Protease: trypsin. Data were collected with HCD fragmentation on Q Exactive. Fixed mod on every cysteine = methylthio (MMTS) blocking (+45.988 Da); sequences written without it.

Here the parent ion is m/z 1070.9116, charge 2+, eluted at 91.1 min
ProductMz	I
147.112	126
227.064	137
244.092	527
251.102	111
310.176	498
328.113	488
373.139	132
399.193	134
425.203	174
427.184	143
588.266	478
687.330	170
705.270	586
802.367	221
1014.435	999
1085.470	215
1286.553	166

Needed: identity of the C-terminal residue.
Lysine (K).

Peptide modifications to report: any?
Yes; oxidation on M6.

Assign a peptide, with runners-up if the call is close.
DQEEEM[Oxidation]DYAPDDVYDYK
Certainty: high, 99%

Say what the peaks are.
| m/z | ion |
|---|---|
| 1014.44 | y8 |
| 705.27 | int. PDDVYD |
| 244.09 | b2 |
| 310.18 | y2 |
| 328.11 | int. PDD |
| 588.27 | y4 |
| 802.37 | y6 |
| 1085.47 | y9 |
| 425.20 | y3 |
| 687.33 | y5 |
| 427.18 | int. PDDV |
| 227.06 | b2-NH3 |
| 373.14 | b3 |
| 147.11 | y1 |

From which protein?
RNA polymerase II-associated factor 1 homolog (PAF1, Q8N7H5), residues 274 to 290.

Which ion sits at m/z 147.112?
The m/z 147.112 peak is y1, meaning the last residue (K), charge 1+.

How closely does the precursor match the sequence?
m/z calculated: 1070.9124. Resulting error: -0.8 ppm.

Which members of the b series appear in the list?
b2 and b3.